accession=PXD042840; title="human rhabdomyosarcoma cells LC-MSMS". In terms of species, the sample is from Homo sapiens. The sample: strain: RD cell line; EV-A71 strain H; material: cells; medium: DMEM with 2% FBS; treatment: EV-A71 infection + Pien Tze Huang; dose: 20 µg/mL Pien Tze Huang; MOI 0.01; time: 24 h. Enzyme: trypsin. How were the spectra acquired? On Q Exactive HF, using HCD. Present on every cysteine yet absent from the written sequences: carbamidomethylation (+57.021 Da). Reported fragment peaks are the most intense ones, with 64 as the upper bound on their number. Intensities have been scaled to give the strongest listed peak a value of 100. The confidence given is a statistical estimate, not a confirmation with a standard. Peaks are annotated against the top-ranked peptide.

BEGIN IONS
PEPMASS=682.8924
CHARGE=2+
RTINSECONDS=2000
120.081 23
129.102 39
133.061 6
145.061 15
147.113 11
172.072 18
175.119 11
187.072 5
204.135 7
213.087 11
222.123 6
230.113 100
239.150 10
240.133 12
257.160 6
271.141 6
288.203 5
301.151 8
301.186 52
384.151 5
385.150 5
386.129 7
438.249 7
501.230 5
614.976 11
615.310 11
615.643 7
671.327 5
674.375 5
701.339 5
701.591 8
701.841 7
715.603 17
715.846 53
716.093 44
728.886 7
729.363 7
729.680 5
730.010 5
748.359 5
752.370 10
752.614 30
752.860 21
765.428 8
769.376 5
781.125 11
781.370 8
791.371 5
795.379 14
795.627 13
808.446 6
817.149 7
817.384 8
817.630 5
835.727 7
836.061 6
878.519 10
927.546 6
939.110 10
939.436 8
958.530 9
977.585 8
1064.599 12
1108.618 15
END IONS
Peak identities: y1 +K (147.113); y2 +G (204.135); y3 +P (301.186); y4 +H (438.249); y7 +DVL (765.428); y8 +I (878.519); y9 +V (977.585); y10 +M (1108.618); b2 +KQ (257.160); b8 (927.546); b9 +H (1064.599); y1-H2O (129.102); b2-H2O (239.150); b2-NH3 (240.133); parent-NH3²⁺ (674.375)
First choice: KQMVIDVLHPGK - 0.99
Elemental formula: C61H105N17O16S | Calculated mass: 1363.7646 Da | Explained intensity: 25% | Precursor neutral mass: 1363.770 Da